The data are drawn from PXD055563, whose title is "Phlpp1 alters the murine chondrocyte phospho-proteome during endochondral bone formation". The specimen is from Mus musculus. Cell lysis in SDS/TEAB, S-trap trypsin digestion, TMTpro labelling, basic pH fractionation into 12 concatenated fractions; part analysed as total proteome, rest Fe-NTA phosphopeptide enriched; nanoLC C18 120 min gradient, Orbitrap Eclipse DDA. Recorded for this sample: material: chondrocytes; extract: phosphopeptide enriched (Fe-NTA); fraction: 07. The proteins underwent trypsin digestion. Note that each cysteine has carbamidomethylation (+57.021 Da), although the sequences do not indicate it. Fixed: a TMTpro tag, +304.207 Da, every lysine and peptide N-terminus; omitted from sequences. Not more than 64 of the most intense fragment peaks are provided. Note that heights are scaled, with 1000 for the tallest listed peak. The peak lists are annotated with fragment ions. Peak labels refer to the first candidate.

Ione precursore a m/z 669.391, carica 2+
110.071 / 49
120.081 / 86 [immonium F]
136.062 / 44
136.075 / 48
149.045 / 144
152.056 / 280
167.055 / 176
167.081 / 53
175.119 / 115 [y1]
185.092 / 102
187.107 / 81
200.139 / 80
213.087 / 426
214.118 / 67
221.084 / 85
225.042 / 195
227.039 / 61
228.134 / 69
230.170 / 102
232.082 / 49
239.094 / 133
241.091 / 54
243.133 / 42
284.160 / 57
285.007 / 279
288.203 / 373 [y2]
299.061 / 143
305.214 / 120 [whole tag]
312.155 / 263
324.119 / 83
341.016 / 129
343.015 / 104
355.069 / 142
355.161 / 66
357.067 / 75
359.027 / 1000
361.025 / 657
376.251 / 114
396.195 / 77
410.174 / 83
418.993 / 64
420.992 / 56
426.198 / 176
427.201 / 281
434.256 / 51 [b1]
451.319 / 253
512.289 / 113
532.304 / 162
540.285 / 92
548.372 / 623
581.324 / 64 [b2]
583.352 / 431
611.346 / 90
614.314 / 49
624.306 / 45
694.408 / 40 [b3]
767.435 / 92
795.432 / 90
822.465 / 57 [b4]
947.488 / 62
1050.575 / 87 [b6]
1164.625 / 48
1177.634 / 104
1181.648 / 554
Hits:
1. EFLQIDLR: strong
PTMs: only the fixed ones; Molecular formula: C55[13C]7H101N13[15N]2O17; Calculated mass: 1336.7675 Da; Share of listed intensity explained: 10%; Cleavages seen: 6 of 7; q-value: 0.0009; Protein: Discoidin domain-containing receptor 2 (Ddr2, Q62371); Stretches of unproven order: I5-D6